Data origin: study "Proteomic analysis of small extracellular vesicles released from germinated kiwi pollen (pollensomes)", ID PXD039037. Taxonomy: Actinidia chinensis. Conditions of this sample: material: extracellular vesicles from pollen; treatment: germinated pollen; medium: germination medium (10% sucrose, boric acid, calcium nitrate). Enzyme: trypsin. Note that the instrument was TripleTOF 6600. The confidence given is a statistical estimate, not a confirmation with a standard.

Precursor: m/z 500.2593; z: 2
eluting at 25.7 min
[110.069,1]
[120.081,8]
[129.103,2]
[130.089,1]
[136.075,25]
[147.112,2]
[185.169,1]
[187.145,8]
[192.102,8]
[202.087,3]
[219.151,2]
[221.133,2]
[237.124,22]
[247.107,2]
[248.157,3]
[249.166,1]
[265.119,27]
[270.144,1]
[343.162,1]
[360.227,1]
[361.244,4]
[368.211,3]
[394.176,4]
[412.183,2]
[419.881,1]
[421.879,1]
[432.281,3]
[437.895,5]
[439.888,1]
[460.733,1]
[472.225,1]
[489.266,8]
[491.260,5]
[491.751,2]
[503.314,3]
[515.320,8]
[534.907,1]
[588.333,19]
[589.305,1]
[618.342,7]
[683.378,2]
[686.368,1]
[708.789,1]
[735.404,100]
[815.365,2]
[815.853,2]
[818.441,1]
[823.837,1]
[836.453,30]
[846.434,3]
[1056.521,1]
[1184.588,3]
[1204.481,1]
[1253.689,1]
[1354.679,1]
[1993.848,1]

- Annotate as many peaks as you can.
  147.112 is y_1 +K | 360.227 is y_3 +NV | 489.266 is y_4 +E | 588.333 is y_5 +V | 735.404 is y_6 +F | 368.211 is y_6 2+ | 836.453 is y_7 +T | 265.119 is b_2 +YT | 412.183 is b_3 +F | 129.103 is y_1-H2O | 818.441 is y_7-H2O | 247.107 is b_2-H2O | 394.176 is b_3-H2O | 237.124 is a_2 | 491.260 is p-H2O 2+ | 491.751 is p-NH3 2+ | 343.162 is VEN internal | 120.081 is imm(F) | 136.075 is imm(Y)

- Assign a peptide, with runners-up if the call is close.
  YTFVENVK
Estimated probability: 99%
Alternatives: none in contention

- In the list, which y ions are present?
  y1, y3, y4, y5, y6 and y7.

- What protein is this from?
  T-complex protein 1 subunit zeta 1 like (CEY00_Acc05865, A0A2R6RKM7), residues 449 to 456 (shared; other genes: 3).